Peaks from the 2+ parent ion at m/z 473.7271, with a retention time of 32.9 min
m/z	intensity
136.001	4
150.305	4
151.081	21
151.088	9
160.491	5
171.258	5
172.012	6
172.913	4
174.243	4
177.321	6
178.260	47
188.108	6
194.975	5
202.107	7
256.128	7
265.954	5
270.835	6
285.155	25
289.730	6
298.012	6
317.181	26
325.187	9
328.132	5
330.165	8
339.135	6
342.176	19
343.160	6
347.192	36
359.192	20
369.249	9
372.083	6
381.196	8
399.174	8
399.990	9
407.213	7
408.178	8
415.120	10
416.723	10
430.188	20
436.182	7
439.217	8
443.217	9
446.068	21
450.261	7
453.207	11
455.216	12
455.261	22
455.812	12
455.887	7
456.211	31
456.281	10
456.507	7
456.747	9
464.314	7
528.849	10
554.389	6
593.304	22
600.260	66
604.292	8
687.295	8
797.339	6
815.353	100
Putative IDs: {"GPTSQESQL": "very high, 99%"}
Monoisotopic mass: 945.4403 Da | Error: -0.7 ppm | Backbone bonds with an ion: 5 of 8 | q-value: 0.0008 | Organism: Homo sapiens | Precursor neutral mass: 945.440 Da | Residues whose order the peaks leave open: G1-T3, Q5-E6
Assignments: b3 at 256.128, y3-NH3 at 330.165, b4 at 343.160, y3 at 347.192, b5-H2O at 453.207, b6 at 600.260, y5 at 604.292, b7 at 687.295, b8-H2O at 797.339, b8 at 815.353

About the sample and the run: The sample is from Homo sapiens. Recorded for this sample: material: brain tumor tissue; clinical group: medulloblastoma; extract: HLA class I immunoprecipitation (W6/32). Which protease was used? None; the peptides were measured undigested. Spectra from Orbitrap Fusion Lumos, fragmentation method CID.